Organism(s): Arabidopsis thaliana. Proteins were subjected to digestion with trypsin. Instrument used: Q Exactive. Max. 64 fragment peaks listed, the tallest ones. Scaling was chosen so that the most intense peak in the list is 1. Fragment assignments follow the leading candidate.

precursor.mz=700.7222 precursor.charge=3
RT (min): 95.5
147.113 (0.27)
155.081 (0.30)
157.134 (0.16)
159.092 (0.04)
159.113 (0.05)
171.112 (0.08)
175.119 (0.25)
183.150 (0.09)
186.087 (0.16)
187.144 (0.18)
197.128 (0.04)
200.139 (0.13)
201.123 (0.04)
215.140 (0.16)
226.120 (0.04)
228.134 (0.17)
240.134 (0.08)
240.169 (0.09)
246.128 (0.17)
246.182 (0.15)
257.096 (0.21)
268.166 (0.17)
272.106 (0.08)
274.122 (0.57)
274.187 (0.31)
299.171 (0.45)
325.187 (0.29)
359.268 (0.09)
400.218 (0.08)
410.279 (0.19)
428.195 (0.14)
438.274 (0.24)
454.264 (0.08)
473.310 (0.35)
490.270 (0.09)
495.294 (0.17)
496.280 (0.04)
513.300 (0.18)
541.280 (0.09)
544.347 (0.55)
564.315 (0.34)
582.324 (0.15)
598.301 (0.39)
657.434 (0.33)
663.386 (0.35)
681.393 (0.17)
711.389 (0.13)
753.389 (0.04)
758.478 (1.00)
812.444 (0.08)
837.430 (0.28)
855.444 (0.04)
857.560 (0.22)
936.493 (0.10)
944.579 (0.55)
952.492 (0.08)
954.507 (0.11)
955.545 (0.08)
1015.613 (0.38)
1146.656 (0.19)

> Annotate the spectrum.
y1+ +K: 147.113
y2+ +V: 246.182
y3+ +L: 359.268
y4+ +N: 473.310
y5+ +A: 544.347
y6+ +L: 657.434
y7+ +T: 758.478
y8+ +V: 857.560
y9+ +S: 944.579
y10+ +A: 1015.613
y11+ +M: 1146.656
b2+ +LC[Carbamidomethyl]: 274.122
b4+ +PG: 428.195
b5+ +I: 541.280
b6+ +G: 598.301
b7+ +L: 711.389
b9+ +GS: 855.444
b10+ +V: 954.507
b9-H2O+: 837.430
b10-H2O+: 936.493
a2+: 246.128
internal-PG: 155.081
internal-GI: 171.112
internal-AN: 186.087
internal-TL-CO: 187.144
internal-TL-H2O: 197.128
internal-NL-CO: 200.139
internal-VT: 201.123
internal-TL: 215.140
internal-NL: 228.134
internal-PGI: 268.166
internal-LAN: 299.171
internal-PGIG: 325.187
internal-TLAN: 400.218
internal-PGIGL: 438.274
internal-PGIGLG: 495.294

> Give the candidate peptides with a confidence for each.
1. LC[Carbamidomethyl]PGIGLGSVMASVTLANLVK: high, 99%

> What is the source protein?
Cytochrome P450 71A16 (CYP71A16, Q9FH66), residues 438 to 458; number of other genes with the same peptide: 4.

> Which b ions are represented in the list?
b2, b4, b5, b6, b7, b9 and b10.

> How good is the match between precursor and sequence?
The error is -1.7 ppm relative to the theoretical m/z of 700.7234.